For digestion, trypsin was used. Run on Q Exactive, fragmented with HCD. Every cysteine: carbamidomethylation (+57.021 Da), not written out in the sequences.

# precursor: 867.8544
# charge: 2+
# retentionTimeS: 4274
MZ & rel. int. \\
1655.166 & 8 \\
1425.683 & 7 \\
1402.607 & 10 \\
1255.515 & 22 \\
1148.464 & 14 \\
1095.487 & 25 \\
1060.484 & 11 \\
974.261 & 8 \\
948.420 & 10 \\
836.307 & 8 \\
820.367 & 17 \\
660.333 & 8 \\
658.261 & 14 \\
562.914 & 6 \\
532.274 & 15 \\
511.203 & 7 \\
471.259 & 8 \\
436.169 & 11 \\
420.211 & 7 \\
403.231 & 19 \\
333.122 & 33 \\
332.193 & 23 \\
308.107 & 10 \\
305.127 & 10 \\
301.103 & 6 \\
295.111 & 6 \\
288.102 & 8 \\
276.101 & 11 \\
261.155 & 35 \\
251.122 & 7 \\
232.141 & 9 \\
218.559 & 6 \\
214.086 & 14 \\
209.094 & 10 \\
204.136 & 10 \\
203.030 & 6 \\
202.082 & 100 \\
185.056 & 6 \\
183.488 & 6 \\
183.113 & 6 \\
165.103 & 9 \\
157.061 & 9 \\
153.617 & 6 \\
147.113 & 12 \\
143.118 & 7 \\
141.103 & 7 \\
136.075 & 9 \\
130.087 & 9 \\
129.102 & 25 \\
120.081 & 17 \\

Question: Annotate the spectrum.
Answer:
y(1) +K 147.113
y(2) +G 204.136
y(3) +G 261.155
y(4) +A 332.193
y(5) +A 403.231
y(6) +E 532.274
y(7) +Q 660.333
y(8) +C 820.367
y(9) +Q 948.420
y(10) +F 1095.487
y(11) +C 1255.515
b(2) +SN 202.082
b(3) +M 333.122
y(1)-H2O 129.102
y(1)-NH3 130.087
b(2)-NH3 185.056
a(3) 305.127
internal-FC 308.107
imm(F) 120.081

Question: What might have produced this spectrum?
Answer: SNMFCFQCQEAAGGK
ID confidence: near certain, 99%

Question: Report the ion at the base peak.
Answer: m/z 202.082: b(2), the first 2 residues (SN), charge 1+.